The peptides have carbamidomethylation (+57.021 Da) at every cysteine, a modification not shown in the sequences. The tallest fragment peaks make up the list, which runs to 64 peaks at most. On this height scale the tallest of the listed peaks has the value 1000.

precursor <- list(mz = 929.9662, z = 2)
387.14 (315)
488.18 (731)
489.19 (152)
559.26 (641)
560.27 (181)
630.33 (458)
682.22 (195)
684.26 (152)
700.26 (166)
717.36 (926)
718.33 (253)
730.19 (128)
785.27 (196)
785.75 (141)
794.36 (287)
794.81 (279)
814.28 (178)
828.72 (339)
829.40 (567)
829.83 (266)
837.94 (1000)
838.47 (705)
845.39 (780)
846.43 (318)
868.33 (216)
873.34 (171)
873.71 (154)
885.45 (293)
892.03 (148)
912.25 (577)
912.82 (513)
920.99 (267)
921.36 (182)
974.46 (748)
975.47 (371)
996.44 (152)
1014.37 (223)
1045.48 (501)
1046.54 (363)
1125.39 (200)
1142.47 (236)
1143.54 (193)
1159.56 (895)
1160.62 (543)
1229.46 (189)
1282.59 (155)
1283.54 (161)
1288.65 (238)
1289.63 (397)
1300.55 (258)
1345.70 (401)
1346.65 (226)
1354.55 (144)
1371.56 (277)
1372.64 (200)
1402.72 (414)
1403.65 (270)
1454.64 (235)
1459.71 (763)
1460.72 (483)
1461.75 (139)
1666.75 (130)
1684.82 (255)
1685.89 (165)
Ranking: {"IASQGGGENAEQSAATLVR": "99%"}
Mods: none | Elemental formula: C75H127N25O30 | Calculated monoisotopic mass: 1857.9181 Da | Intensity explained: 78% | Bond coverage: 17 of 18 | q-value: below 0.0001
Assigned peaks:
m/z 387.14: y3
m/z 488.18: y4
m/z 489.19: y4 isotope
m/z 559.26: y5
m/z 560.27: y5 isotope
m/z 630.33: y6
m/z 682.22: b8-H2O
m/z 700.26: b8
m/z 717.36: y7
m/z 718.33: y7 isotope
m/z 794.36: y16 2+
m/z 814.28: b9
m/z 837.94: y17 2+
m/z 845.39: y8
m/z 846.43: y8 isotope
m/z 868.33: b10-NH3
m/z 873.34: y18 2+
m/z 885.45: b10
m/z 920.99: precursor-H2O 2+
m/z 974.46: y9
m/z 975.47: y9 isotope
m/z 996.44: b11-H2O
m/z 1014.37: b11
m/z 1045.48: y10
m/z 1046.54: y10 isotope
m/z 1125.39: b12-NH3
m/z 1142.47: b12
m/z 1143.54: b12 isotope
m/z 1159.56: y11
m/z 1160.62: y11 isotope
m/z 1229.46: b13
m/z 1282.59: b14-H2O
m/z 1283.54: b14-NH3
m/z 1288.65: y12
m/z 1300.55: b14
m/z 1345.70: y13
m/z 1346.65: y13 isotope
m/z 1354.55: b15-NH3
m/z 1371.56: b15
m/z 1372.64: b15 isotope
m/z 1402.72: y14
m/z 1403.65: y14 isotope
m/z 1454.64: b16-H2O
m/z 1459.71: y15
m/z 1460.72: y15 isotope
m/z 1666.75: b18-H2O
m/z 1684.82: b18
m/z 1685.89: b18 isotope

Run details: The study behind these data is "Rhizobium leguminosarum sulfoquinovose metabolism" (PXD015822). This one is from Rhizobium cf. leguminosarum. Recorded for this sample: material: whole cell lysate; treatment: sulfoquinovose. Proteolysis: trypsin. Instrument = LTQ Orbitrap Elite; fragmentation = CID. Fragment tolerance: 0.5 m/z.